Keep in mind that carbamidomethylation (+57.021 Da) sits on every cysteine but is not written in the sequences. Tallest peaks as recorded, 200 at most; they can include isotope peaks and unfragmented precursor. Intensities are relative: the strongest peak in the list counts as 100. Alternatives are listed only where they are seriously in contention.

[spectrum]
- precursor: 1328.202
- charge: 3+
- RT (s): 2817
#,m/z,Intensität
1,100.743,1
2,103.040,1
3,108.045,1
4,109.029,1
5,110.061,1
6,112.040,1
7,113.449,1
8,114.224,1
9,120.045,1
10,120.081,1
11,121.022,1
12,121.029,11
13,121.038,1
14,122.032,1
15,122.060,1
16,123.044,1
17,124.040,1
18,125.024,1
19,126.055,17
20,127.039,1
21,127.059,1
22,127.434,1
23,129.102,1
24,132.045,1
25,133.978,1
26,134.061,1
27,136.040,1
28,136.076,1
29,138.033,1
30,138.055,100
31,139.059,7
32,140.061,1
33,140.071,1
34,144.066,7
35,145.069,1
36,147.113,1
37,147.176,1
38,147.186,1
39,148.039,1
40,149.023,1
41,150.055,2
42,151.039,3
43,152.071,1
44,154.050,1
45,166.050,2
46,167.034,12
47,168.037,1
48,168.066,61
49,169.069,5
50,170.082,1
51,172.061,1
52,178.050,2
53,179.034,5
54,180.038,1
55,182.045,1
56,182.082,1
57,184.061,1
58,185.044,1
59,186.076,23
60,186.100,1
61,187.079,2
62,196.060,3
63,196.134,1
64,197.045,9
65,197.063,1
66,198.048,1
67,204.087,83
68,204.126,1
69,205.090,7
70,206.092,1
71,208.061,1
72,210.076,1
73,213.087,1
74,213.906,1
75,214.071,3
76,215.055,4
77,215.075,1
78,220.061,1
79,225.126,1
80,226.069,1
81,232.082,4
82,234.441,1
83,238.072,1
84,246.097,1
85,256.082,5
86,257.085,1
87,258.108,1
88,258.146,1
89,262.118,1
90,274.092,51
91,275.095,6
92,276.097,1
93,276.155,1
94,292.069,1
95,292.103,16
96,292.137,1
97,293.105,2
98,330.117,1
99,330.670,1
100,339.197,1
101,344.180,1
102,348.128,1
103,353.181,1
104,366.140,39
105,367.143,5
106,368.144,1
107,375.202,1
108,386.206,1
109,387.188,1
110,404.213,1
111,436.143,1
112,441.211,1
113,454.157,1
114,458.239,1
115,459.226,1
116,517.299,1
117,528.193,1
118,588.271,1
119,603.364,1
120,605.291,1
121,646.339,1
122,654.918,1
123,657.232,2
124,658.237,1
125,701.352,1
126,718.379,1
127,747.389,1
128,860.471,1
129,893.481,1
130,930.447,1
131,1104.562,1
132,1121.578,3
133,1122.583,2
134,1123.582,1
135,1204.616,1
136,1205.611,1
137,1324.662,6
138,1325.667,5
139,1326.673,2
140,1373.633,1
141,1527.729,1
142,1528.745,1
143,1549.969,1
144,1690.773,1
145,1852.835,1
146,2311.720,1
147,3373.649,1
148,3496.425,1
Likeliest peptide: unknown

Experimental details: The sample was digested using trypsin. Which instrument and fragmentation? Q Exactive and HCD.